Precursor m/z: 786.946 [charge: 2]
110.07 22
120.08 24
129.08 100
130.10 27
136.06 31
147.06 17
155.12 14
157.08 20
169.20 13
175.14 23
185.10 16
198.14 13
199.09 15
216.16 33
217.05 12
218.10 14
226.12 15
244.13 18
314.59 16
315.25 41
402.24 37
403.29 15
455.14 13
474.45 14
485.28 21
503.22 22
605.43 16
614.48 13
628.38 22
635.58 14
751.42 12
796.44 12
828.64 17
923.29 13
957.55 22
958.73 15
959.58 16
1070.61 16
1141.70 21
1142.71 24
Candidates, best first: {"DTSKAIETLLVSPAK": 0.99}
Modified residues: none
Monoisotopic mass: 1571.8770 Da
Matched intensity: 49%
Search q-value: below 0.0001
Protein match: Nascent polypeptide-associated complex subunit alpha, muscle-specific form (Naca, P70670)
Residues: 1848-1862
Taxon: Mus musculus
Precursor neutral mass: 1571.877 Da
Order taken from the database: D1-T2, T8-L9, L10-V11
Peak identities: 129.08: y1-H2O; 147.06: y1; 199.09: b2-H2O; 217.05: b2; 218.10: y2; 315.25: y3; 402.24: y4; 485.28: b5-H2O; 503.22: b5; 614.48: y6; 635.58: y12++; 828.64: y8; 957.55: y9; 958.73: y9 13C; 959.58: b9; 1070.61: y10; 1141.70: y11

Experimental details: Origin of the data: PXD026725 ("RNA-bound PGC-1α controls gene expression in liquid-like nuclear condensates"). organism=Mus musculus. Proteolysis was carried out with trypsin. Expect fragment mass errors of up to 0.5 m/z.